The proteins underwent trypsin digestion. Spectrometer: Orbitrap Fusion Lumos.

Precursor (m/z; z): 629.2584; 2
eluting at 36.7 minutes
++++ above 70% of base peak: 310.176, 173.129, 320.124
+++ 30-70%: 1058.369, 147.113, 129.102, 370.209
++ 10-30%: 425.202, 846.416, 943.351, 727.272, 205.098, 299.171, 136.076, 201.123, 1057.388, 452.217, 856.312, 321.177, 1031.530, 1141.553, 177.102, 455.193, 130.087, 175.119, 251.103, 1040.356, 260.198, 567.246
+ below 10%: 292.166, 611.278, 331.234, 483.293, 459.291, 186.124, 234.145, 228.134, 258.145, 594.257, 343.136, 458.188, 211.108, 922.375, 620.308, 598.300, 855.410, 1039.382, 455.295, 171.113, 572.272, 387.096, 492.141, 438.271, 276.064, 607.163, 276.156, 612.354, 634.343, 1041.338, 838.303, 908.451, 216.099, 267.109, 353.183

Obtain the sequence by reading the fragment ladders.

The precursor has m/z 629.2584 and charge 2+, which gives a neutral mass of 1256.502 Da.

y series, read from the C-terminus, starting from water plus a proton (19.018):
y1 147.113: +128.095 = K
y2 234.145: +87.032 = S
y3 321.177: +87.032 = S
y4 452.217: +131.040 = M
y5 567.246: +115.029 = D
y6 727.272: +160.026 = C(+57.02)
y7 856.312: +129.040 = E
y8 943.351: +87.039 = S
y9 1057.388: +114.037 = N
Delta mass, final y ion to intact peptide (MH+): 200.12 = a gap that may be L/I + S, or T + V (this step gives no order)

Partial sequence: [gap 200.12]NSEC[Carbamidomethyl]DMSSK.

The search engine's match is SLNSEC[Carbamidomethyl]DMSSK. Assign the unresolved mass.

200.12: SL, 200.116 by calculation
Its calculated mass is 1256.501 Da, and the precursor gives 1256.502.

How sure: 99%
Fragment annotation:
  129.10 y1-H2O
  130.09 y1-NH3
  147.11 y1
  173.13 a2
  201.12 b2
  234.15 y2
  321.18 y3
  452.22 y4
  492.14 SEC[Carbamidomethyl]D internal
  567.25 y5
  727.27 y6
  838.30 y7-H2O
  856.31 y7
  943.35 y8
  1039.38 y9-H2O
  1040.36 y9-NH3
  1057.39 y9